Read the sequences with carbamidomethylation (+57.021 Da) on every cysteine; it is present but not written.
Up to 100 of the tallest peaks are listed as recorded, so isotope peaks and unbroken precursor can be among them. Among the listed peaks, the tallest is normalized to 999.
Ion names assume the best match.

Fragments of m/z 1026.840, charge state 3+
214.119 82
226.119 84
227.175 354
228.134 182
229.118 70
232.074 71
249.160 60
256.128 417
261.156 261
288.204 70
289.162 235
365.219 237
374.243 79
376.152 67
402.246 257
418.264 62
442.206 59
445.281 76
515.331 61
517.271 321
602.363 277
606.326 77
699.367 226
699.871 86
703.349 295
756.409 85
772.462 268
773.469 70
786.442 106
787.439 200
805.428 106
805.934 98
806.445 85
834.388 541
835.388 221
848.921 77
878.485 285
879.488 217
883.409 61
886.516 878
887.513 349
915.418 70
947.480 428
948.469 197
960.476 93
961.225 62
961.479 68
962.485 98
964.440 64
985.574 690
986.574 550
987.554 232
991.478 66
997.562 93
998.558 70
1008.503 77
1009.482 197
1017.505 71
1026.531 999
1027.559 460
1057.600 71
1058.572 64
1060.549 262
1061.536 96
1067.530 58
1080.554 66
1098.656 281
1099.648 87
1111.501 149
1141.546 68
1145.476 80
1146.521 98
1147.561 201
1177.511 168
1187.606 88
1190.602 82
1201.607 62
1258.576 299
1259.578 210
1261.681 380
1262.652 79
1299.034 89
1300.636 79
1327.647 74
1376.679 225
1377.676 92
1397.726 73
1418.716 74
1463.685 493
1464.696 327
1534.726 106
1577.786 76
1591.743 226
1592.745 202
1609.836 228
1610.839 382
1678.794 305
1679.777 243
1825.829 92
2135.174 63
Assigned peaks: y2 288.204 | y3 402.246 | y4 515.331 | y5 602.363 | y7 772.462 | y8 886.516 | y9 985.574 | y10 1098.656 | b2 232.074 | b11 1258.576 | y7+i 773.469 | y8+i 887.513 | y9+i 986.574 | b11+i 1259.578
Best hit: ACGYDSLQHLINQNSDYLVNGISLNLR isolated at M+1
Est. probability: 25%
Alternatives: ACGYDSLQHLIN[+0.9840]QNSDYLVNGISLNLR (25%); ACGYDSLQHLINQN[+0.9840]SDYLVNGISLNLR (25%); ACGYDSLQHLINQ[+0.9840]NSDYLVNGISLNLR (15%)
Protein match: TELO2-interacting protein 1 homolog (TTI1, O43156)
Position in protein: 681-707
Organism: Homo sapiens
Likely co-fragmented peptide: LLFSGASDNSIIMWDIGGR, 2+, precursor 1026.51. Ions: b2 227.175 | y3 289.162 | b3 374.243 | y5 517.271 | y6 703.349 | y7 834.388 | y8 947.480 | y13 1463.685 | y14 1534.726 | y15 1591.743

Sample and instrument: Organism: Homo sapiens. Experimental condition: strain: OVISE; material: cultured cells; genotype: ARID1A mutant with tet-inducible wild-type ARID1A; treatment: doxycycline (ARID1A induction); dose: 1 µg/ml; time: 96 h; medium: RPMI 1640 with 10% fetal calf serum. Proteins were proteolysed with trypsin. Tandem mass spectra were obtained by HCD.